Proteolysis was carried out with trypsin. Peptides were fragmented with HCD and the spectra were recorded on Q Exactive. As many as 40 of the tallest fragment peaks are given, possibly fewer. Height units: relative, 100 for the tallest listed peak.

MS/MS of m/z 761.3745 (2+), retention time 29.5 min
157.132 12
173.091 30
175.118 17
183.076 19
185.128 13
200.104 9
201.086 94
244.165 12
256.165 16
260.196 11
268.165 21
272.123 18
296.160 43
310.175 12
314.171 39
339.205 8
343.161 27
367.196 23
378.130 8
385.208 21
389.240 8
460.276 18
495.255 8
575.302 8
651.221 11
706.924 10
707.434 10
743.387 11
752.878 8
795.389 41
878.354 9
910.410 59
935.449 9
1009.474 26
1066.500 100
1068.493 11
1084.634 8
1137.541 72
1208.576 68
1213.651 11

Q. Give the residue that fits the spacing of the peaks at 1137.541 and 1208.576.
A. They sit 71.035 apart, and that matches alanine (A) (residue mass 71.037).

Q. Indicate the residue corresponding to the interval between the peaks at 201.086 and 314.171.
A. A difference of 113.085 is observed; it matches leucine or isoleucine (L/I), residue mass 113.084.

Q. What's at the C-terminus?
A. Lysine, K.

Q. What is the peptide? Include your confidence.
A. {"EAIAAGVDGYDAEIK": 0.99}

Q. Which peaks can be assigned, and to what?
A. internal AI-28 157.13; a2 173.09; b2-18 183.08; internal AI 185.13; internal AAG 200.10; b2 201.09; internal AIA 256.17; y2 260.20; internal GVD 272.12; b3-18 296.16; b3 314.17; internal AGVD 343.16; b4-18 367.20; b4 385.21; y3 389.24; y4 460.28; b6-18 495.26; y5 575.30; y7 795.39; y8 910.41; y9 1009.47; y10 1066.50; y11 1137.54; y12 1208.58

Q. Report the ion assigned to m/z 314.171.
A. At m/z 314.171 the ion is b3, which denotes the first 3 residues (EAI), charge 1+.

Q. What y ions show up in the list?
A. y2, y3, y4, y5, y7, y8, y9, y10, y11 and y12.